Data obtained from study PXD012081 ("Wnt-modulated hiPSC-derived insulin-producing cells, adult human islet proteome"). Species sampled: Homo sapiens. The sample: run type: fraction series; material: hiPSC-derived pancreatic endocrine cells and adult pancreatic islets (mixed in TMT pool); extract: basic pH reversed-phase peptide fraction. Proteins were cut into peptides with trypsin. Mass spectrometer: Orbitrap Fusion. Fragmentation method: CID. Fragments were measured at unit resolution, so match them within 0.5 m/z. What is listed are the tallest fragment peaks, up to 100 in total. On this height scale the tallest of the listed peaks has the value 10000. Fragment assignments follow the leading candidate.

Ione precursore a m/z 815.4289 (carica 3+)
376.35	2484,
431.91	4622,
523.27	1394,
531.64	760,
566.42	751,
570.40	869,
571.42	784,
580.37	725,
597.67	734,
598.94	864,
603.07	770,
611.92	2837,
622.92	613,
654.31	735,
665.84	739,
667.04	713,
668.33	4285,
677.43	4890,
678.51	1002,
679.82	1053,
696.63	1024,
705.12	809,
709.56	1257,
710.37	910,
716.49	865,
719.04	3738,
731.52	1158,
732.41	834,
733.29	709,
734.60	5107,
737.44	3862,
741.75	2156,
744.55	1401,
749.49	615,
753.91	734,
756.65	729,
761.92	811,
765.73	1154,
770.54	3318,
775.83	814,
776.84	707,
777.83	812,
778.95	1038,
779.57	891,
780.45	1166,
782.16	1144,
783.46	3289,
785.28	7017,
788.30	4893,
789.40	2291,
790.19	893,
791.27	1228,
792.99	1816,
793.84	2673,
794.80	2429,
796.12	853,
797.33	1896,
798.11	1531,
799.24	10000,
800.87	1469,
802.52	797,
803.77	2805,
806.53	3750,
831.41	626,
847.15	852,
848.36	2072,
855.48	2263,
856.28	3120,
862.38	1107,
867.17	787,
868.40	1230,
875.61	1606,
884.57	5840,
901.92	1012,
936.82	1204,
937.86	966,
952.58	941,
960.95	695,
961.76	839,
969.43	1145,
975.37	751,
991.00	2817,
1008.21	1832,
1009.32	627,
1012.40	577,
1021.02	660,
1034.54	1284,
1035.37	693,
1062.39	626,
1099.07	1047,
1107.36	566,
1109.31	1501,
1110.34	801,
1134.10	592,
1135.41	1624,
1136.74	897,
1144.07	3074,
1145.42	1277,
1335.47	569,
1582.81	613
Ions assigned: y1 +K[+229.1629] = 376.35 | y2 +F = 523.27 | y3 +G = 580.37 | y4 +P = 677.43 | y5 +G = 734.60 | y6 +N = 848.36 | y12 = 1582.81 | b3 +[+229.1629]-K[+229.1629]C[+57.0215]D = 862.38 | b3^2 = 431.91 | b7^2 = 668.33 | b8^2 +T = 719.04 | b9^2 +C[+57.0215] = 799.24 | b10^2 +N = 856.28 | b11^2 +G = 884.57 | b13^2 +PG = 961.76 | y5-H2O = 716.49 | y6-NH3 = 831.41 | b10-H2O^2 = 847.15 | b11-H2O^2 = 875.61 | b13-H2O^2 = 952.58 | y9^2 or b6^2 = 611.92 | y4 iso1 = 678.51
Best match: [+229.1629]-K[+229.1629]C[+57.0215]DISC[+57.0215]LTC[+57.0215]NGPGFK[+229.1629], near certain
Elemental formula: C96[13C]12H177N24[15N]3O30S3
Mass error: +0.7 ppm
Matched intensity: 36%
Backbone bonds with an ion: 9 of 14
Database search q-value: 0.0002
Source protein: Proprotein convertase subtilisin/kexin type 5 (PCSK5, Q92824)
Position in protein: 837-851